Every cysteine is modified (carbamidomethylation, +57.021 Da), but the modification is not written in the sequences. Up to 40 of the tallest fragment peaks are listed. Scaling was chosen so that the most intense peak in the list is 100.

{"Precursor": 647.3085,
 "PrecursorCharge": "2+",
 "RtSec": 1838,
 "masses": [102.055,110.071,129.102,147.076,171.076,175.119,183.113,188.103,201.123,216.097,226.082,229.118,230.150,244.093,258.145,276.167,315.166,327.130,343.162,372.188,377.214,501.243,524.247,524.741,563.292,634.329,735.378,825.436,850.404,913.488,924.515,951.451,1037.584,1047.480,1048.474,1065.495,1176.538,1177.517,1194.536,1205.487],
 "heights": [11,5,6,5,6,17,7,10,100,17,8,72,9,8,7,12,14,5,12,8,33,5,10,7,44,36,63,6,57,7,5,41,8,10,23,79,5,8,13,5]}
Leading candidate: VENTDTAWTTR
Reliability: 99%
Competing matches: none found
Modified residues: none | Chemical formula: C54H84N16O21 | Calculated mass: 1292.5997 Da | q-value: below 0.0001 | Protein's organism: Amycolatopsis mediterranei | Observed mass: 1292.602 Da
Annotation:
175.119  y1
276.167  y2
377.214  y3
563.292  y4
634.329  y5
735.378  y6
850.404  y7
951.451  y8
1065.495  y9
1194.536  y10
229.118  b2
343.162  b3
1047.480  y9-H2O
1048.474  y9-NH3
524.247  y9-H2O++
524.741  y9-NH3++
1177.517  y10-NH3
201.123  a2
315.166  a3
188.103  internal-NT-CO
216.097  internal-NT
226.082  internal-EN-H2O
244.093  internal-EN
102.055  imm. E

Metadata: The analysed material came from Amycolatopsis mediterranei S699. The proteins had been digested by trypsin. Note that the instrument was Q Exactive.